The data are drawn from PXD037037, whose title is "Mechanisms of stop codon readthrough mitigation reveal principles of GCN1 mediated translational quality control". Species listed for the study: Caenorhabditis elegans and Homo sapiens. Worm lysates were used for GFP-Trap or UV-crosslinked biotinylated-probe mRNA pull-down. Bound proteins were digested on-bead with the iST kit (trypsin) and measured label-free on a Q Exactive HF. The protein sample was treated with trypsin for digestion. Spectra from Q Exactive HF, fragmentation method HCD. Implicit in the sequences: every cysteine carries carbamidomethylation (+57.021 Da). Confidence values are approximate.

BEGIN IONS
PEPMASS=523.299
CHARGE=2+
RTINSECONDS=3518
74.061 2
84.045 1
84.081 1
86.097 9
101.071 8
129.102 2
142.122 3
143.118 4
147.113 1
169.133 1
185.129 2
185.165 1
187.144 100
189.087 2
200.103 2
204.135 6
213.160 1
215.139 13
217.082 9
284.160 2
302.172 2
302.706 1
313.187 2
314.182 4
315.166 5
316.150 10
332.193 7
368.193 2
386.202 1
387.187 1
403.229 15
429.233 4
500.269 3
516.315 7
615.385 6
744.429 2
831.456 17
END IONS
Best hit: TISEVIAQGK
Estimated probability: 99%
Elemental formula: C45H80N12O16
Monoisotopic mass: 1044.5815 Da
Matched intensity: 94%
Backbone bonds with an ion: 8 of 9
Stretches of unproven order: T1-I2
Ions assigned:
* 74.061 = a1
* 84.045 = imm E-18
* 84.081 = imm K-17
* 86.097 = imm L/I
* 101.071 = imm Q
* 129.102 = y1-18
* 147.113 = y1
* 185.129 = internal-IA
* 185.165 = internal-VI-28
* 187.144 = a2
* 189.087 = internal-SE-28
* 200.103 = internal-AQ
* 204.135 = y2
* 213.160 = internal-VI
* 215.139 = b2
* 217.082 = internal-SE
* 284.160 = b3-18
* 302.172 = b3
* 313.187 = internal-IAQ
* 314.182 = y3-18
* 315.166 = y3-17
* 316.150 = internal-SEV
* 332.193 = y3
* 386.202 = y4-17
* 403.229 = y4
* 429.233 = internal-ISEV
* 516.315 = y5
* 615.385 = y6
* 744.429 = y7
* 831.456 = y8